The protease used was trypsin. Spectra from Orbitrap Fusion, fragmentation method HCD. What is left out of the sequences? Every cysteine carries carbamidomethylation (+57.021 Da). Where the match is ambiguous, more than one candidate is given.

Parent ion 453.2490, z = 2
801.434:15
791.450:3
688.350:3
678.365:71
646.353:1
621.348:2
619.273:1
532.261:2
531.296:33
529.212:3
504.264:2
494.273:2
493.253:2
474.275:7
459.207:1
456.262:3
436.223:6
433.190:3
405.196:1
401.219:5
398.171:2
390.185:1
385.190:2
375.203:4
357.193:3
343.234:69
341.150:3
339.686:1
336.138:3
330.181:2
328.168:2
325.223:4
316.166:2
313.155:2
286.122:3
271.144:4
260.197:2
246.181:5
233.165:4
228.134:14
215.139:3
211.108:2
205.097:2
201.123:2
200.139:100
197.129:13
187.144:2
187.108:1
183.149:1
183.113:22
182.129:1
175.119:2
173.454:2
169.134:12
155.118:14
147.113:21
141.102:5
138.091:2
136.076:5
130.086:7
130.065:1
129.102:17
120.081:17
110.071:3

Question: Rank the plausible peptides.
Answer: {"NLFGMPVK": "99%"}

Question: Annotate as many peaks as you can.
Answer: 120.081 = immonium F; 129.102 = y1-H2O+; 130.086 = y1-NH3+; 147.113 = y1+; 169.134 = int. PV-CO; 197.129 = int. PV; 200.139 = a2+; 205.097 = int. FG; 211.108 = b2-NH3+; 228.134 = b2+; 246.181 = y2+; 286.122 = int. GMP; 325.223 = y3-H2O+; 328.168 = int. MPV; 336.138 = int. FGM; 339.686 = y6++; 343.234 = y3+; 357.193 = b3-H2O+; 375.203 = b3+; 385.190 = int. GMPV; 433.190 = int. FGMP; 456.262 = y4-H2O+; 474.275 = y4+; 531.296 = y5+; 678.365 = y6+; 791.450 = y7+

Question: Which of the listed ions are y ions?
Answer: y1, y2, y3, y4, y5, y6 and y7.